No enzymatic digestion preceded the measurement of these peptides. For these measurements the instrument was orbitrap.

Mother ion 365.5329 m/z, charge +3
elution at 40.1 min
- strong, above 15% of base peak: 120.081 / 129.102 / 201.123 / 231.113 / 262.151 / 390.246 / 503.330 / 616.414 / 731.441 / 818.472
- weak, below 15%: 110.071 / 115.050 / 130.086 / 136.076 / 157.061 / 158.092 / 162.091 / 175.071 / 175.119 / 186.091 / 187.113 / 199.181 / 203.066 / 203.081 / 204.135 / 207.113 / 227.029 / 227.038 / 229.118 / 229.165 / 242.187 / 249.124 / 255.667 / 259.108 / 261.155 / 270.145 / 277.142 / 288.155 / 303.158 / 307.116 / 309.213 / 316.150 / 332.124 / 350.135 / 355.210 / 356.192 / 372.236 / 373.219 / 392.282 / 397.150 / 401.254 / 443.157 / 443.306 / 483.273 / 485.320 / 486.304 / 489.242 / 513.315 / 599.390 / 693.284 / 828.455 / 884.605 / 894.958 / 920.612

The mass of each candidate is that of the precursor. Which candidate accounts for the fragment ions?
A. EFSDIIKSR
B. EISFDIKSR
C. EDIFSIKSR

Option A, EFSDIIKSR.

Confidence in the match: secure
Peaks accounted for: 120.081 -> imm(F), 158.092 -> y1-NH3, 175.071 -> int. SD-CO, 175.119 -> y1, 187.113 -> y3-NH3++, 201.123 -> int. DI-CO, 203.066 -> int. SD, 229.118 -> int. DI, 242.187 -> int. IK, 249.124 -> a2, 259.108 -> b2-H2O, 262.151 -> y2, 316.150 -> int. SDI, 332.124 -> int. FSD-H2O, 350.135 -> int. FSD, 372.236 -> y3-H2O, 373.219 -> y3-NH3, 390.246 -> y3, 483.273 -> y8++, 485.320 -> y4-H2O, 486.304 -> y4-NH3, 503.330 -> y4, 599.390 -> y5-NH3, 616.414 -> y5, 731.441 -> y6, 818.472 -> y7